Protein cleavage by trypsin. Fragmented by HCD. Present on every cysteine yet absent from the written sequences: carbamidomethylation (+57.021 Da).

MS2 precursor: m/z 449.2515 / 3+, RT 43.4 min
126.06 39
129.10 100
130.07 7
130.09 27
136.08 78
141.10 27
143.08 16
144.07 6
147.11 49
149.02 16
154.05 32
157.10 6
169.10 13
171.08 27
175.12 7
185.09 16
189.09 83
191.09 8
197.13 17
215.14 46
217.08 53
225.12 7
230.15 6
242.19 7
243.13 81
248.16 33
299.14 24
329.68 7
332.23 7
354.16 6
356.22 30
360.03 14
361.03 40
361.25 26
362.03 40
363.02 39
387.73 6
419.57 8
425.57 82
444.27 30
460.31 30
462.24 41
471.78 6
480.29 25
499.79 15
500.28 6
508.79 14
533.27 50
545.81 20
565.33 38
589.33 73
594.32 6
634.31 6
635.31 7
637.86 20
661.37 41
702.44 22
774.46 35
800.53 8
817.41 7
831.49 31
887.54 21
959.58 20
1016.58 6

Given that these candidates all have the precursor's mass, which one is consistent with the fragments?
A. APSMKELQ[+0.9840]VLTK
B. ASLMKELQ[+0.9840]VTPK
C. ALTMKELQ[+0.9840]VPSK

APSMKELQ[+0.9840]VLTK, option A. b and y ions matched: 12 for A, 3 for B and 2 for C.

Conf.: 99%
Assigned peaks:
* 129.10 = y1-H2O
* 425.57 = y11^3+
* 589.33 = y10^2+
* 147.11 = y1
* 248.16 = y2
* 831.49 = y7
* 460.31 = y4
* 130.09 = y1-NH3
* 141.10 = a2
* 361.25 = y3
* 480.29 = y8^2+
* 702.44 = y6
* 545.81 = y9^2+
* 959.58 = y8
* 637.86 = y11^2+
* 169.10 = b2
* 230.15 = y2-H2O
* 471.78 = y8-NH3^2+